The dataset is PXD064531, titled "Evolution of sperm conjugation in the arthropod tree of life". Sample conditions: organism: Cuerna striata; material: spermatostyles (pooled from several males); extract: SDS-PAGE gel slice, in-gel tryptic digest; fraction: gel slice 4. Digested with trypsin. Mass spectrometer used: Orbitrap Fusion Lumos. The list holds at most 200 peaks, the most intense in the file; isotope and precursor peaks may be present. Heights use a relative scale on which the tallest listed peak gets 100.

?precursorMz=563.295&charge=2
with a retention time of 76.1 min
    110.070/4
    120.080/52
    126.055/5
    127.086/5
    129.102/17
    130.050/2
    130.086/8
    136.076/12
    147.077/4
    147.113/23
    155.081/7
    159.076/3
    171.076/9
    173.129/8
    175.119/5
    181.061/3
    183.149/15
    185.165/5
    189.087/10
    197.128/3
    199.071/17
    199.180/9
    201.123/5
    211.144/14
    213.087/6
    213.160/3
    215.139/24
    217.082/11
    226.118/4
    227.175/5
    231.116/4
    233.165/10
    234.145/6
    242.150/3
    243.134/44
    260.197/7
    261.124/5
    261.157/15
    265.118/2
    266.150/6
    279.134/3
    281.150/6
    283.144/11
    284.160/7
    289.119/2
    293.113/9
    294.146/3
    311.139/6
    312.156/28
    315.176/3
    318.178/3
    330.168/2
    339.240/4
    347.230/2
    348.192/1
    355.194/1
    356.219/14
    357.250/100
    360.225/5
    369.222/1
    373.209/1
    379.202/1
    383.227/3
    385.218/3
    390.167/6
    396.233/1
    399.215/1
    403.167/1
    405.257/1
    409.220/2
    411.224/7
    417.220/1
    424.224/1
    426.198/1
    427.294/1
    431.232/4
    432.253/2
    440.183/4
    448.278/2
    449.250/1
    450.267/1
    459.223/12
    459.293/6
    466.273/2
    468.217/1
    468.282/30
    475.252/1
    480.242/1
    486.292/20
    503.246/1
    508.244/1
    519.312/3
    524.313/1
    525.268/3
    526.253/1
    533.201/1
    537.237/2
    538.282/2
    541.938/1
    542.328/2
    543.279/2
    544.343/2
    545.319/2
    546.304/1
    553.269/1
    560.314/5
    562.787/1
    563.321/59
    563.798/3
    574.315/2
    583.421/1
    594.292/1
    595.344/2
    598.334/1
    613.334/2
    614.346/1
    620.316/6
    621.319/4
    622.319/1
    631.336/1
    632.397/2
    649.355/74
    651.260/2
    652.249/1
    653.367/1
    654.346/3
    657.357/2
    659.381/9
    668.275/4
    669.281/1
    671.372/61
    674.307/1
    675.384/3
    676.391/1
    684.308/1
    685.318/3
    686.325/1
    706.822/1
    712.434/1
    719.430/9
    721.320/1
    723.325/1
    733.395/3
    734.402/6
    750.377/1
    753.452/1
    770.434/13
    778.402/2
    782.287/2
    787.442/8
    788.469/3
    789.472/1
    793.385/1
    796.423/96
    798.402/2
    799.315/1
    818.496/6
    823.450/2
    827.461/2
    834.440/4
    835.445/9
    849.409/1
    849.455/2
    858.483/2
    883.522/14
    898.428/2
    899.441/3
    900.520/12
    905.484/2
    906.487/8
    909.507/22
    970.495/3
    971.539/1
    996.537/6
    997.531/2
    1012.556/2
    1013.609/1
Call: ESLFYEPIK
Confidence: secure, 99%
Modifications: none
Formula: C54H80N10O16
Matched intensity: 50%
Bond coverage: 8 of 8
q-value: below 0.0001
Neutral mass: 1124.575 Da
Residues whose order the peaks leave open: none
Fragment assignments:
120.08  F immonium
129.10  y1-H2O
130.09  y1-NH3
136.08  Y immonium
147.11  y1
173.13  int SL-CO
183.15  int PI-CO
189.09  a2
199.07  b2-H2O
201.12  int SL
211.14  int PI
217.08  b2
260.20  y2
265.12  int YE-CO
283.14  int FY-CO
293.11  int YE
311.14  int FY
312.16  b3-H2O
330.17  b3
339.24  y3-H2O
348.19  int SLF
357.25  y3
390.17  int YEP
424.22  int LFY
440.18  int FYE
459.22  b4-H2O
468.28  y4-H2O
486.29  y4
503.25  int YEPI
537.24  int FYEP
553.27  int LFYE
649.36  y5
796.42  y6
909.51  y7
996.54  y8